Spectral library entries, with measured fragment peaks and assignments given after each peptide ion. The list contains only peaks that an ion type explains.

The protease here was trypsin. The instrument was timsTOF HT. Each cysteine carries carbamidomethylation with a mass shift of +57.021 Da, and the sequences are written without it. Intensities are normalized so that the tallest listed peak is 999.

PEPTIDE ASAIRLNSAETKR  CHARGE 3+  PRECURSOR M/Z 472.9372
1345.760=999 y12
1258.728=926 y11
1187.690=266 y10
1327.742=151 y12-H2O
533.305=100 y4
1240.709=83 y11-H2O
1074.602=82 y9
664.376=69 y12-H2O²⁺
449.259=62 y12³⁺
404.262=60 y3
691.374=49 y6
604.347=40 y5
813.460=39 b8
918.495=28 y8
726.427=21 b7
515.296=14 y4-H2O
497.316=12 int. IRLN
529.286=12 y9-NH3²⁺
805.410=12 y7
788.398=11 y7-NH3
Match probability: 99%

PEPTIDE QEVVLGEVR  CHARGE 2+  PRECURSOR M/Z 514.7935
573.336=999 y5
672.401=672 y6
460.252=610 y4
771.473=458 y7
439.219=140 b4-NH3
340.150=108 b3-NH3
357.180=107 b3
900.517=104 y8
438.236=100 b4-H2O
258.109=59 b2
737.390=41 b7-H2O
551.323=41 b5-H2O
608.343=37 b6-H2O
274.187=36 y2
403.232=33 y3
556.314=28 y5-NH3
339.165=24 b3-H2O
240.101=23 b2-H2O
329.182=21 a3
456.248=18 b4
552.301=18 b5-NH3
Match probability: 99%

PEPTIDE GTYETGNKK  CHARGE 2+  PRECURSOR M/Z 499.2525
997.498=999 p
839.428=785 y7
676.364=485 y6
547.321=421 y5
940.476=116 y8
446.273=111 y4
821.412=97 y7-H2O
658.353=92 y6-H2O
304.130=55 b3-H2O
293.113=40 int. YE
922.465=31 y8-H2O
530.294=27 y5-NH3
265.120=24 int. TY
451.182=19 b4
423.188=17 a4
659.340=17 y6-NH3
433.171=16 b4-H2O
394.162=14 int. TYE
401.215=12 int. TGNK
552.230=12 b5
389.251=11 y3
237.124=11 int. TY-CO
529.312=11 y5-H2O
Match probability: 99%

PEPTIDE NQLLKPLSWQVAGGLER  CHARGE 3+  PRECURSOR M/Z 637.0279
602.326=999 y6
701.396=953 y7
1666.969=793 y15
531.290=567 y5
1909.072=442 p
829.456=322 y8
604.846=247 b10²⁺
1208.687=217 b10
1553.885=211 y14
474.268=158 y4
1307.765=140 b11
1440.804=134 y13
596.333=131 b10-NH3²⁺
825.469=114 y15-NH3²⁺
531.816=113 b9-H2O²⁺
469.277=113 b4
656.851=97 y12²⁺
406.228=73 y8-H2O²⁺
768.935=72 y14-NH3²⁺
243.111=70 b2
812.430=67 y8-NH3
Match probability: 99%